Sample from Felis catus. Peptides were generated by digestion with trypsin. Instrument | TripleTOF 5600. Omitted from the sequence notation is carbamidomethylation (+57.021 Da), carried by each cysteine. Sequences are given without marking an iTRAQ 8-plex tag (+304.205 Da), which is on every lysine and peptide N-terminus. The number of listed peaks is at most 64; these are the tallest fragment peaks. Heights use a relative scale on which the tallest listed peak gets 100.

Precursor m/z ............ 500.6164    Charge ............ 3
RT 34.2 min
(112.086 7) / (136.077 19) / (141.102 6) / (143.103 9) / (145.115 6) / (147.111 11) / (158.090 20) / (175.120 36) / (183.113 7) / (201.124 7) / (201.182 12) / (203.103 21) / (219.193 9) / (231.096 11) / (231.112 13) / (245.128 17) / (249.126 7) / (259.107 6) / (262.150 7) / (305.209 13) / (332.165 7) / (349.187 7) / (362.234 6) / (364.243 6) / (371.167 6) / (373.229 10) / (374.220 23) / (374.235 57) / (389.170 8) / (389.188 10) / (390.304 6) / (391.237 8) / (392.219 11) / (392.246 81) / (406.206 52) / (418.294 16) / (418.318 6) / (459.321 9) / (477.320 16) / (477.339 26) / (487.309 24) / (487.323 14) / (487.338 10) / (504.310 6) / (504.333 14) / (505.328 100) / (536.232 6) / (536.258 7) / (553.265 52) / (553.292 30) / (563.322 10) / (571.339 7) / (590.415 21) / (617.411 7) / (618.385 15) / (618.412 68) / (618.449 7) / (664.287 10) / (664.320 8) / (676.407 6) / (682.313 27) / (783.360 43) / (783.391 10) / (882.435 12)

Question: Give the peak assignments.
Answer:
ion	m/z
immonium R-NH3	112.09
y1-NH3	158.09
y1	175.12
int. VT-H2O	183.11
int. VT	201.12
int. TE-CO	203.10
int. TE	231.10
y2-NH3	245.13
y2	262.15
y3	349.19
a1	364.24
y4-NH3	389.17
b1	392.25
y4	406.21
a2	477.34
b2-H2O	487.32
b2	505.33
y5	553.27
a3	590.42
b3	618.41
y6	682.31
y7	783.36
y8	882.44

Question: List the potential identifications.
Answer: SLLVTEFGSSR
Confidence: 99%

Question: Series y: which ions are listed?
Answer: y1, y2, y3, y4, y5, y6, y7 and y8.

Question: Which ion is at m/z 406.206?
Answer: Assignment for m/z 406.206: y4, i.e. the last 4 residues (GSSR), charge 1+.

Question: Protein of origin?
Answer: Inositol-1-monophosphatase (IMPA1, A0ABI7W7E2), residues 197 to 207.

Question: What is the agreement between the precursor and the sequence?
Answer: Theoretical m/z = 500.6172, thus error = -1.6 ppm.